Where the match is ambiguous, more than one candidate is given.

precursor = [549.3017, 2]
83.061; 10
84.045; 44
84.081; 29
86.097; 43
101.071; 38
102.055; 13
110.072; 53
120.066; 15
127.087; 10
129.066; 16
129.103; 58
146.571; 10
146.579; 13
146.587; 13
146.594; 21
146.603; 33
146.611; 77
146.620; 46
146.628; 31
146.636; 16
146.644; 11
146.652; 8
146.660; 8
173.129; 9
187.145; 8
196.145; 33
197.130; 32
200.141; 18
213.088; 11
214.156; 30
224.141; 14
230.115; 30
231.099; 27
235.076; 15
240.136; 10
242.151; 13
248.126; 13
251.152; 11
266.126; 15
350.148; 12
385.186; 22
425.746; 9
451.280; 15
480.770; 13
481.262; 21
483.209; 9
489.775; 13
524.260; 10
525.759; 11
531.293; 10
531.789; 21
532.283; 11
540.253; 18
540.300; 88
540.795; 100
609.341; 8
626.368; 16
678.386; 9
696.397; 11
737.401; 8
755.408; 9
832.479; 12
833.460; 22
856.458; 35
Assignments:
120.066  y1
248.126  y2
385.186  y3
626.368  y5
755.408  y6
856.458  y7
242.151  b2
425.746  b7^2+
489.775  b8^2+
102.055  y1-H2O
230.115  y2-H2O
231.099  y2-NH3
609.341  y5-NH3
737.401  y6-H2O
224.141  b2-H2O
696.397  b6-NH3
832.479  b7-H2O
833.460  b7-NH3
480.770  b8-H2O^2+
481.262  b8-NH3^2+
101.071  a1
214.156  a2
540.300  prec-H2O^2+
540.795  prec-NH3^2+
251.152  int. IH
266.126  int. HQ
84.045  imm(E-H2O)
84.081  imm(K-NH3)
86.097  imm(L/I)
110.072  imm(H)
Putative peptide: QLTEKIHQT
Certainty: 0.99
Competing matches: none
Modified residues: none
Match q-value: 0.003
Protein's organism: Homo sapiens
Neutral mass: 1096.589 Da
Order not shown by the fragments: Q1-L2, K5-I6

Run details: Sampled organism(s): Homo sapiens. Sample conditions: run type: fraction series; strain: SK-N-MC expressing HLA-A*02:01; material: cells; health: Ewing sarcoma; treatment: interferon gamma; dose: 100 IU/mL; time: 24 h; extract: HLA class I peptides (bb7.2 immunoprecipitation); fraction: 10. Digestion: none; peptides measured without protease treatment. Precursors were fragmented using HCD; instrument: Orbitrap Fusion.